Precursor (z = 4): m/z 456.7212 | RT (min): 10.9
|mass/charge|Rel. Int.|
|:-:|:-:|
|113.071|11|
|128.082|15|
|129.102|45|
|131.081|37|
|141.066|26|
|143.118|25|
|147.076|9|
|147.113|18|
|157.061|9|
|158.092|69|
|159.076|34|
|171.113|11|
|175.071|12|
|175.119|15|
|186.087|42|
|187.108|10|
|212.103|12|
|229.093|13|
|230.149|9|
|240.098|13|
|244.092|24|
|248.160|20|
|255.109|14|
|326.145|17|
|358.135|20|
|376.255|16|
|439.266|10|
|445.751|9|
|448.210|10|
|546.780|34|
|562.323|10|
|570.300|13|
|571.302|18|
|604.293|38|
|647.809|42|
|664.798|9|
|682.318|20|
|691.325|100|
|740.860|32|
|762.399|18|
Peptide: NASAVSSDSDKAEADKTK, secure
Mods: none | Molecular formula: C72H122N22O33 | Theoretical neutral mass: 1822.8545 Da | Share of listed intensity explained: 80% | Bond coverage: 12 of 17 | Protein match: Clu domain-containing protein (Mp_6g08800, A0AAF6BQ08) | Organism: Marchantia polymorpha | Observed mass: 1822.856 Da | Stretches of unproven order: N1-A2, S3-A4, S9-D10, A12-E13, A14-D15
Labelled peaks:
  129.102 y1-H2O
  131.081 AS-CO internal
  141.066 AS-H2O internal
  143.118 AV-CO internal
  147.076 SS-CO internal
  147.113 y1
  157.061 SS-H2O internal
  158.092 a2
  159.076 AS internal
  171.113 AV internal
  175.071 SS internal
  186.087 b2
  187.108 VS internal
  230.149 y2-H2O
  248.160 y2
  255.109 b3-H2O
  326.145 b4-H2O
  376.255 y3
  445.751 y8++
  546.780 y10++
  562.323 y5
  604.293 y11++
  647.809 y12++
  682.318 y13-H2O++
  691.325 y13++
  740.860 y14++
  762.399 y7

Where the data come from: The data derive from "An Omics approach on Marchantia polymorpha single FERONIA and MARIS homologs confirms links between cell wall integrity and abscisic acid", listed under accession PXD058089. Organism of origin: Marchantia polymorpha. Sample details: run type: fraction series; material: thallus with rhizoids; pooled conditions: Tak-1, Tak-2, Mpfer-1, Mpmri-1; extract: strong cation exchange fractionation; fraction: SCX fraction 5. Proteolytic enzyme: trypsin. Fragment spectra were generated by HCD and measured on Q Exactive Plus.